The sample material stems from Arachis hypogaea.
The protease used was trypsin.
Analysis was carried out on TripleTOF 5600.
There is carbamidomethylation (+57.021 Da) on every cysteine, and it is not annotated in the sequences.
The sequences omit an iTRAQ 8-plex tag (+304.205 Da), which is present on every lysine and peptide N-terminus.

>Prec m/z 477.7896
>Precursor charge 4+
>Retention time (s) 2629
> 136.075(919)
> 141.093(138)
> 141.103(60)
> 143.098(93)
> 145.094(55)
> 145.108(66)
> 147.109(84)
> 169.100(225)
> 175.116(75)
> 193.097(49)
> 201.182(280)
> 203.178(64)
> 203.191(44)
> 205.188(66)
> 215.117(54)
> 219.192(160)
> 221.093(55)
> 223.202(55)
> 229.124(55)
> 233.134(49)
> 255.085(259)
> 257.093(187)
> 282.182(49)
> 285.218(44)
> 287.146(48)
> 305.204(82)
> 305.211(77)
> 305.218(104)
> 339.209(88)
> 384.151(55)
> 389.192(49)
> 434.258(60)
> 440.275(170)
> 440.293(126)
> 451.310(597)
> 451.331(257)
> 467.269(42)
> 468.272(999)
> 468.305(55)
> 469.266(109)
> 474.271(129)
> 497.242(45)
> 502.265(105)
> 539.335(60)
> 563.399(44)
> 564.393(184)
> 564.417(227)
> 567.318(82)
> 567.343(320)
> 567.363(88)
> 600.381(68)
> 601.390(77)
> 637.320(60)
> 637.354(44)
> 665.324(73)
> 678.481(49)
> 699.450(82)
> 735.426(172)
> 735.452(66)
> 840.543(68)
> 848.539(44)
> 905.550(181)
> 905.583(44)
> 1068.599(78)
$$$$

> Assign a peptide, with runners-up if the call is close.
1. YVPAIGYYILK [high]

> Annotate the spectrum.
mz,ion
451.310,y1+
564.393,y2+
840.543,y4+
468.272,b1+
567.343,b2+
735.426,b4+
905.550,b6+
1068.599,b7+
440.275,a1+
539.335,a2+
384.151,int. GYY
502.265,int. PAIGY
665.324,int. PAIGYY
136.075,Y immonium
305.211,cleaved tag

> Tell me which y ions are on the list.
y1, y2 and y4.

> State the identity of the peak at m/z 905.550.
Peak m/z 905.550 -> b6+: the first 6 residues (YVPAIG), charge 1+.

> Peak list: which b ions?
b1, b2, b4, b6 and b7.

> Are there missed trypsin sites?
No site was missed.